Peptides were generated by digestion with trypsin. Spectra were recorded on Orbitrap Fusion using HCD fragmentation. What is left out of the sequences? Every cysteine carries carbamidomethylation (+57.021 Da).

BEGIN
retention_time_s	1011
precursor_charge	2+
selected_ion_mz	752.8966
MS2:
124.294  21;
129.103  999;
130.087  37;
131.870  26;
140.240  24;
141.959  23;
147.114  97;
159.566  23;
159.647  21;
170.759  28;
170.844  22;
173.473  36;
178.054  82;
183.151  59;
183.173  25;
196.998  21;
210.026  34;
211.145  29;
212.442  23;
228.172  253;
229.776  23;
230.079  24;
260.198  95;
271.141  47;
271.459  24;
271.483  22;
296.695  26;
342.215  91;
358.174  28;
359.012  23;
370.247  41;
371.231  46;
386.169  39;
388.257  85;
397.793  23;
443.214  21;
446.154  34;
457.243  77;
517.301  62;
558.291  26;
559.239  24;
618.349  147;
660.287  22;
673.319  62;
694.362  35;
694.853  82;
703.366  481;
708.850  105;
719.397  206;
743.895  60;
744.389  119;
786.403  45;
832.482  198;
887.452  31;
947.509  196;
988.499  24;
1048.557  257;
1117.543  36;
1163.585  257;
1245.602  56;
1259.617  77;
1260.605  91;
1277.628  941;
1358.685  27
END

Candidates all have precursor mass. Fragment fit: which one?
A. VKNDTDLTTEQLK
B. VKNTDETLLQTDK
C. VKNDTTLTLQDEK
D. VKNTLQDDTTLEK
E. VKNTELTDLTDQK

(A)

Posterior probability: 99%
Identified fragments: [(129.103, "y1-H2O"), (130.087, "y1-NH3"), (147.114, "y1"), (211.145, "b2-NH3"), (228.172, "b2"), (230.079, "int ND"), (260.198, "y2"), (342.215, "b3"), (358.174, "int KND"), (370.247, "y3-H2O"), (371.231, "y3-NH3"), (388.257, "y3"), (446.154, "int NDTD"), (457.243, "b4"), (517.301, "y4"), (558.291, "b5"), (618.349, "y5"), (673.319, "b6"), (694.362, "y12-H2O^2"), (694.853, "y12-NH3^2"), (703.366, "y12^2"), (719.397, "y6"), (743.895, "p-H2O^2"), (744.389, "p-NH3^2"), (786.403, "b7"), (832.482, "y7"), (887.452, "b8"), (947.509, "y8"), (988.499, "b9"), (1048.557, "y9"), (1117.543, "b10"), (1163.585, "y10"), (1245.602, "b11"), (1259.617, "y11-H2O"), (1260.605, "y11-NH3"), (1277.628, "y11"), (1358.685, "b12")]